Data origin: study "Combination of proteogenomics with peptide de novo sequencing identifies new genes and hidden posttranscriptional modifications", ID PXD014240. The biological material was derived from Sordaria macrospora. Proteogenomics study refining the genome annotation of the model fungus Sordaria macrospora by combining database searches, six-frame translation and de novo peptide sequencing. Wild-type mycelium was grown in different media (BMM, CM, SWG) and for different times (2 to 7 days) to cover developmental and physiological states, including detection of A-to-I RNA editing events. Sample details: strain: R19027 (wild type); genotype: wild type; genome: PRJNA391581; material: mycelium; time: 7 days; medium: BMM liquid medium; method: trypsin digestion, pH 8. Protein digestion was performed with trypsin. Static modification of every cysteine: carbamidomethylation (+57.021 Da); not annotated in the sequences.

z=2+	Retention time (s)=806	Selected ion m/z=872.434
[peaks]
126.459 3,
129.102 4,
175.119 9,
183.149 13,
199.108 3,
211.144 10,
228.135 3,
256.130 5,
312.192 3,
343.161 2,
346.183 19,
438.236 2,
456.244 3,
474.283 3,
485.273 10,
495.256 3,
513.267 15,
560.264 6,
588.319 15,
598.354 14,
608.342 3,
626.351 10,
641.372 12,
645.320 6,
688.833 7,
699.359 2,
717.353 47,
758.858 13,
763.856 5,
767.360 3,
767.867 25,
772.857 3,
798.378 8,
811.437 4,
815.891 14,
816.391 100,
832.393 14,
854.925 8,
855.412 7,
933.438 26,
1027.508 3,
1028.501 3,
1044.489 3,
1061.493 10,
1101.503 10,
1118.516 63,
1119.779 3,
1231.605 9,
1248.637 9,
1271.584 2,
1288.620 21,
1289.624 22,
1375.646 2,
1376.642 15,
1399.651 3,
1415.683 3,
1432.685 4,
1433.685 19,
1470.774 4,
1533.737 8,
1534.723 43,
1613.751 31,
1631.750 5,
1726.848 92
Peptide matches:
1) LPTGSGLGQTDENKGNR (confident)
Mods: none | Theoretical neutral mass: 1742.8547 Da | Intensity explained: 53% | Stretches of unproven order: G15-N16
Peak assignments: 175.119 y1; 183.149 a2; 199.108 PT internal; 211.144 b2; 228.135 GLG internal; 256.130 PTG internal; 312.192 b3; 343.161 PTGS internal; 346.183 y3; 438.236 b5-H2O; 456.244 b5; 474.283 y4; 485.273 a6; 495.256 b6-H2O; 513.267 b6; 588.319 y5; 598.354 a7; 608.342 b7-H2O; 626.351 b7; 699.359 y6-H2O; 717.353 y6; 758.858 y15-NH3²⁺; 767.360 y15²⁺; 811.437 b9; 815.891 y16²⁺; 832.393 y7; 933.438 y8; 1027.508 b11; 1061.493 y9; 1101.503 y10-NH3; 1118.516 y10; 1231.605 y11; 1271.584 y12-NH3; 1288.620 y12; 1289.624 y12 iso1; 1375.646 y13; 1432.685 y14; 1533.737 y15; 1613.751 y16-NH3